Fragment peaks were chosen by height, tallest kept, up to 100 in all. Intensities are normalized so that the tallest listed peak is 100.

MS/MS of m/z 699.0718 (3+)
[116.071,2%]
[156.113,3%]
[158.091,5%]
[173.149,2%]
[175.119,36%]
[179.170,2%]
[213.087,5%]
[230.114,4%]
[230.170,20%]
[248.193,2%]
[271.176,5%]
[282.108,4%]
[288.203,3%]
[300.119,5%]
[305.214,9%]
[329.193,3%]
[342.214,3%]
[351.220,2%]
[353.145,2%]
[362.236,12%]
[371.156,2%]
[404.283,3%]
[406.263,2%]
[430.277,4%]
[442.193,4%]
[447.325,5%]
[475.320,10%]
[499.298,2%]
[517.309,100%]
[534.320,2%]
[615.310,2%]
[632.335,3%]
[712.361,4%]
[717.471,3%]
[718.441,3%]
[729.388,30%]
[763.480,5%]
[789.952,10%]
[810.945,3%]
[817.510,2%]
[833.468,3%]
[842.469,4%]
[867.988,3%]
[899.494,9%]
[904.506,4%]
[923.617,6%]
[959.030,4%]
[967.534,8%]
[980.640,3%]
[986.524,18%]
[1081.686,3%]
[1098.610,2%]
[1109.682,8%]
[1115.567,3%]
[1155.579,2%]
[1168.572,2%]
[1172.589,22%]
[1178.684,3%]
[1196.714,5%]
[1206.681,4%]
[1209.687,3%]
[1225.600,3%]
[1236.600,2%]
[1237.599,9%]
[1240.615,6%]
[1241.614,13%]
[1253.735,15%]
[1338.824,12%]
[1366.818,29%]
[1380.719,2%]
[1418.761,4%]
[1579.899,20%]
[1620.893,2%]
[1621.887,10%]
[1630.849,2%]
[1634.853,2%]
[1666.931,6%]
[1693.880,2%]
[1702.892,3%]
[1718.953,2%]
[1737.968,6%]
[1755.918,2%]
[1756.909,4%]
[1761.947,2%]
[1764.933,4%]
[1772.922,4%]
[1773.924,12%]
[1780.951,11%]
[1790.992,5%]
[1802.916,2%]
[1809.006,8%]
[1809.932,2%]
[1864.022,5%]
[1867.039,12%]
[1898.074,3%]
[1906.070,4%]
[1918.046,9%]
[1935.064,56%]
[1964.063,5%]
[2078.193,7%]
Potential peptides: no confident match
Observed mass: 2094.194 Da

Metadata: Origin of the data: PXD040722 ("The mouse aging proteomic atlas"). Organism(s): Mus musculus. Recorded for this sample: strain: C57BL/6J; genotype: wild type; mixed in run: ages 6, 15, 24 and 30 months. Peptides were generated by digestion with trypsin. Spectra from Orbitrap Fusion Lumos.